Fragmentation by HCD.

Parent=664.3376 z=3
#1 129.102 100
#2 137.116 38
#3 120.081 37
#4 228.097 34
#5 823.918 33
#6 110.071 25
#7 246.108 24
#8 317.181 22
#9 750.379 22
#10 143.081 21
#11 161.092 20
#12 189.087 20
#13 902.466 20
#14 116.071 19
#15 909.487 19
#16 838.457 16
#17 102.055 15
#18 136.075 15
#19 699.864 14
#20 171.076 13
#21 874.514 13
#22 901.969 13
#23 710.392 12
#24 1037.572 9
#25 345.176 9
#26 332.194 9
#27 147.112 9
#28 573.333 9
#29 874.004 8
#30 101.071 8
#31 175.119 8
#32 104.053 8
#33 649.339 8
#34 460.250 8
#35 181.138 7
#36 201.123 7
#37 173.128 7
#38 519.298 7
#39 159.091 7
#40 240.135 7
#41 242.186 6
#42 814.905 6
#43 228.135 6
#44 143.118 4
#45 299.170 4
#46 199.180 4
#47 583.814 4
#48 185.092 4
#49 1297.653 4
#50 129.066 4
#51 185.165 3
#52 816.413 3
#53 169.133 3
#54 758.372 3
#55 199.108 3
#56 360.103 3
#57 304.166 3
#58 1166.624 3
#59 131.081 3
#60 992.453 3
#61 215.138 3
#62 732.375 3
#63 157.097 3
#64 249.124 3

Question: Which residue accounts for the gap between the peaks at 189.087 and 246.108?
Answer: Gap 57.021: glycine (G), residue mass 57.021.

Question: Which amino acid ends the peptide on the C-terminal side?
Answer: The residue is lysine (K).

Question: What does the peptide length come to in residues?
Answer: Number of residues: 20.

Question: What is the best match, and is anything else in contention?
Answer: {"STGVFTTMEKAGAHLQGGAK": "99%"}

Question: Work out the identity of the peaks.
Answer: 101.071 immonium Q, 102.055 immonium E, 104.053 immonium M, 110.071 immonium H, 120.081 immonium F, 129.066 int. AG, 129.102 y1-H2O, 147.112 y1, 157.097 int. GV, 161.092 a2, 171.076 b2-H2O, 189.087 b2, 201.123 y2-NH3, 228.097 b3-H2O, 246.108 b3, 249.124 int. FT, 299.170 int. LQG, 304.166 int. GVF, 317.181 a4, 332.194 y4, 345.176 b4, 460.250 y5, 519.298 y11++, 573.333 y6, 583.814 y12++, 649.339 y13++, 699.864 y14++, 710.392 y7, 750.379 y15++, 814.905 y16-H2O++, 823.918 y16++, 838.457 y9, 901.969 y18++, 902.466 y18++ 13C, 909.487 y10, 1037.572 y11, 1166.624 y12, 1297.653 y13

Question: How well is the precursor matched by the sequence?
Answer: Error -1.6 ppm vs. calculated m/z 664.3387.

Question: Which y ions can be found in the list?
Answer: y1, y4, y5, y6, y7, y9, y10, y11, y12, y13, y14, y15, y16 and y18.

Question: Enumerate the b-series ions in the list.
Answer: b2, b3 and b4.

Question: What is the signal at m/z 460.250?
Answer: Assignment for m/z 460.250: y5, i.e. the last 5 residues (QGGAK), charge 1+.